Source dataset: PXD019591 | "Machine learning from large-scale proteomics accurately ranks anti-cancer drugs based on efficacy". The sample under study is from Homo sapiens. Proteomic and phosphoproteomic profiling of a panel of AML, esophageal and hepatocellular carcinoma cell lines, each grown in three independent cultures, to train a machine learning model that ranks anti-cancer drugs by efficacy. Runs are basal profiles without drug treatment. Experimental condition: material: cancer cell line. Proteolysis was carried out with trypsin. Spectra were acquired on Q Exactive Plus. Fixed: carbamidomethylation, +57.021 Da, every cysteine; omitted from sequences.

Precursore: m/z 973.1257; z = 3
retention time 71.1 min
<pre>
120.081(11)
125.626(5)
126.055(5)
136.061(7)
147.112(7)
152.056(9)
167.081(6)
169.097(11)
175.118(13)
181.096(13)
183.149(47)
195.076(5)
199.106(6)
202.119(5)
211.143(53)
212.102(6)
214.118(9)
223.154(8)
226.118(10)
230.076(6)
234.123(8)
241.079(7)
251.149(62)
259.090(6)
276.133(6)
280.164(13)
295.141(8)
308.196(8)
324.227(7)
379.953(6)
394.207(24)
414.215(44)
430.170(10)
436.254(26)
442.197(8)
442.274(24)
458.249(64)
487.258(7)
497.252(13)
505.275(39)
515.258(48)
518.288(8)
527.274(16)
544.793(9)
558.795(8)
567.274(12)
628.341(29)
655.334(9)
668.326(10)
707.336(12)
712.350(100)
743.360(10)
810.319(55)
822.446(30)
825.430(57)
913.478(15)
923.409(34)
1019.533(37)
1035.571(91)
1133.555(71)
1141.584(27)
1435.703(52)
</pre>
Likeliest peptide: LHYTPPLQS(ph)PIIDNDPLLGQS(ph)PWR, 99%
Modified residues: phosphorylation on S9 and phosphorylation on S21 | Precursor mass error: -2.1 ppm | Species: Homo sapiens | Neutral mass: 2916.355 Da | Residues the ladder does not order: L1-H2, P5-L7, Q8-D15, P16-L17, G19-S21, P22-W23
What each peak is: y1 175.118, int TP-H2O 181.096, int PL-CO 183.149, int TP 199.106, int PL 211.143, a2 223.154, int DN 230.076, b2 251.149, int PPL 308.196, int PII 324.227, b3 414.215, int PPLQ 436.254, y3 458.249, b4-H2O 497.252, b4 515.258, y9-H3PO4^2+ 518.288, y4-H3PO4 527.274, b10-H3PO4^2+ 558.795, y9^2+ 567.274, y5-H3PO4 655.334, y6-H3PO4 712.350, y6 810.319, b7 822.446, y7-H3PO4 825.430, y7 923.409, b9-H3PO4 1019.533, y9-H3PO4 1035.571, y9 1133.555